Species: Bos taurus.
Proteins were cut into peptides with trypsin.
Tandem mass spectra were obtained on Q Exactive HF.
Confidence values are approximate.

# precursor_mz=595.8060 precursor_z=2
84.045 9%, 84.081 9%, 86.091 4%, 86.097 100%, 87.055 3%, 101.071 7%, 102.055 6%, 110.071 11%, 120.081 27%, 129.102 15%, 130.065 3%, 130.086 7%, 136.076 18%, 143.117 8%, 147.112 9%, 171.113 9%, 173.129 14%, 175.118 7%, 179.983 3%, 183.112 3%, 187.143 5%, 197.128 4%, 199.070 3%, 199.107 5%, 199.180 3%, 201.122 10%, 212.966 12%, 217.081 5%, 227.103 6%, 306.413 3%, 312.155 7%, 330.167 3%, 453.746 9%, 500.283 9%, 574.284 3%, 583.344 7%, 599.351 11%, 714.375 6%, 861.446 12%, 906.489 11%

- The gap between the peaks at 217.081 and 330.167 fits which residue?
  The observed gap, 113.086, agrees with the residue mass of leucine or isoleucine (L/I), 113.084.

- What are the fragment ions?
  immonium L/I = 86.10, immonium F = 120.08, y7+ = 861.45, y5+ = 599.35, immonium E-H2O = 84.05, y4+ = 500.28, y1+ = 175.12, b3-H2O+ = 312.16, immonium E = 102.06, y6+ = 714.38, b2+ = 217.08, VP internal = 197.13, b3+ = 330.17, b2-H2O+ = 199.07

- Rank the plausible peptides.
  DTIFDVPVER, probability 99%